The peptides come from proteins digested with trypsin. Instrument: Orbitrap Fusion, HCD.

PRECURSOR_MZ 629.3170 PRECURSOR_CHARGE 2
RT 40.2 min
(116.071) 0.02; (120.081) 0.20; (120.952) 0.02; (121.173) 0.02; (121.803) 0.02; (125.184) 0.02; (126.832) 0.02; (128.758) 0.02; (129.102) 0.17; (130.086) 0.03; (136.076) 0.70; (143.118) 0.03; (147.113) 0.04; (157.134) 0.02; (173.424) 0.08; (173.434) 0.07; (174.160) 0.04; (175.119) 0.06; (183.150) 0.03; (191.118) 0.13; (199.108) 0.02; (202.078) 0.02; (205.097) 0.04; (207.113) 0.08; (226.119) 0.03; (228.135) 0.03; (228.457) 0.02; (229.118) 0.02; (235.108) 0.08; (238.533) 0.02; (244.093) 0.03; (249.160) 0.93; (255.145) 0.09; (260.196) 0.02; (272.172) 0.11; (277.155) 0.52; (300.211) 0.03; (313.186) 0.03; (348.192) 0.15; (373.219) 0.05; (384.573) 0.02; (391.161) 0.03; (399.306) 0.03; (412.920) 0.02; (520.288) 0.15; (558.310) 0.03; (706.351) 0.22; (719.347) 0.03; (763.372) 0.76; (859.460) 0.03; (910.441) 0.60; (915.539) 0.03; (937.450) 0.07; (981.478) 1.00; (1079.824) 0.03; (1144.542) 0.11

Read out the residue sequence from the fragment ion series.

Neutral mass 1256.619 Da (precursor m/z 629.3170, 2+).

y series (read from the C-terminus; start 19.018, water plus a proton):
y1 175.119: +156.101 = R
y2 272.172: +97.053 = P
y3 373.219: +101.047 = T
y4 520.288: +147.069 = F
y 706.351: +186.063 = a gap consistent with W, or A + D, or E + G
y 763.372: +57.021 = G
y 910.441: +147.069 = F
y 981.478: +71.037 = A
y 1144.542: +163.064 = Y
Between the last y ion and the whole peptide (MH+): 113.08 = L/I

The b ions, taken from the N-terminus, build up from a proton (1.007):
b2 277.155: +276.148 = a gap consistent with L/I + Y
b3 348.192: +71.037 = A

Partial sequence: LYAFG{186.063}FTPR. Any L could be I.

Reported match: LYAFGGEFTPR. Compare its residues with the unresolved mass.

- GE: calculated 186.064, observed 186.063
Peptide mass: 1256.619 Da (calculated).

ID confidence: 0.99
Labelled peaks:
  175.119 y1
  272.172 y2
  373.219 y3
  520.288 y4
  706.351 y6
  763.372 y7
  910.441 y8
  981.478 y9
  1144.542 y10
  277.155 b2
  348.192 b3
  255.145 y2-NH3
  249.160 a2
  199.108 TP internal
  205.097 FG internal
  207.113 YA-CO internal
  235.108 YA internal
  244.093 GGE internal
  391.161 FGGE internal
  120.081 immonium F
  136.076 immonium Y